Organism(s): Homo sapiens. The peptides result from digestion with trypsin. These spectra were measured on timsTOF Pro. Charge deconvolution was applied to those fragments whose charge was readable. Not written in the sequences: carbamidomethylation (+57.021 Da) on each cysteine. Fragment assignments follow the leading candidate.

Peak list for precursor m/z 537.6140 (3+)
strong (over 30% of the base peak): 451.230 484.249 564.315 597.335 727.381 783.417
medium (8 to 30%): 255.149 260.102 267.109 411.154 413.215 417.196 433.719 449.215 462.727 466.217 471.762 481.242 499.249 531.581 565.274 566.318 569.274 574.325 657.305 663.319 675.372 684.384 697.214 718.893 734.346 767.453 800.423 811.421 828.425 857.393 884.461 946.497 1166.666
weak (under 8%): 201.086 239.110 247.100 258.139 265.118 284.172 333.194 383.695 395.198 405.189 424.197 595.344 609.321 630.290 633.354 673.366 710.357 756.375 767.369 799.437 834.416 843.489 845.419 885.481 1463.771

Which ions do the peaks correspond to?
284.17 y2 | 413.22 y3 | 484.25 y4 | 597.34 y5 | 783.42 y6 | 884.46 y7 | 267.11 b2 | 451.23 b4 | 564.32 b5 | 727.38 b6 | 828.43 b7 | 383.70 y6-NH3++ | 201.09 int(EA) | 265.12 int(YT)

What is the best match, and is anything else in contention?
HEALLYTWLAEHK (0.99)

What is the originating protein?
Cytoplasmic dynein 1 heavy chain 1 (DYNC1H1, Q14204), residues 2577 to 2589.